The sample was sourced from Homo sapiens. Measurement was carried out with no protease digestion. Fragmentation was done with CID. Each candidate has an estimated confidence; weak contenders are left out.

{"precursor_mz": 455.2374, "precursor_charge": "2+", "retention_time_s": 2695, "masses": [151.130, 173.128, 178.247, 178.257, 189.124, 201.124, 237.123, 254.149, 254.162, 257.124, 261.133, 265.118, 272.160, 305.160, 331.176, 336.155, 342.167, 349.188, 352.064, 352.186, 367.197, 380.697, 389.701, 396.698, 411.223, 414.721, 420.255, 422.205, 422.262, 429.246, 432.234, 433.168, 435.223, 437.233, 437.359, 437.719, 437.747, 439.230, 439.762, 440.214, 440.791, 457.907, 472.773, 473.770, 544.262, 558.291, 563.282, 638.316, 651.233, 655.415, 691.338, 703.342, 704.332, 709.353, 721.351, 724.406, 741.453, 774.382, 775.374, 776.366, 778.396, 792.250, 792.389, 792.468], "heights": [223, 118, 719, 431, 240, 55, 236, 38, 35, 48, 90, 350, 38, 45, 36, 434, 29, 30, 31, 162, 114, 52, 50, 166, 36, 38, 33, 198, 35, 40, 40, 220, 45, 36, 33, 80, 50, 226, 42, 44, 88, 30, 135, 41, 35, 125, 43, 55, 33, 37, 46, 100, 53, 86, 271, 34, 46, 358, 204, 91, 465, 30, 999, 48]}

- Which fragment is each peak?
  189.124 [y2 +AV], 352.186 [y3 +Y], 638.316 [y6 +GQT], 709.353 [y7 +A], 201.124 [b2 +SL], 272.160 [b3 +A], 558.291 [b6 +GQT], 721.351 [b7 +Y], 792.389 [b8 +A], 435.223 [y4-H2O], 563.282 [y5-H2O], 691.338 [y7-H2O], 254.149 [b3-H2O], 439.230 [b5-H2O], 440.214 [b5-NH3], 703.342 [b7-H2O], 704.332 [b7-NH3], 774.382 [b8-H2O], 173.128 [a2], 257.124 [internal-AGQ], 336.155 [internal-TYA]

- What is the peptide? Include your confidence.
  SLAGQTYAV
Probability correct: 0.99

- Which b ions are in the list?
  b2, b3, b6, b7 and b8.

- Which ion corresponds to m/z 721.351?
  The peak at m/z 721.351 comes from b7, that is, the first 7 residues (SLAGQTY), charge 1+.

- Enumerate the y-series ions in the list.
  y2, y3, y6 and y7.

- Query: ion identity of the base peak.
  The signal at m/z 792.389 corresponds to b8, namely the first 8 residues (SLAGQTYA), charge 1+.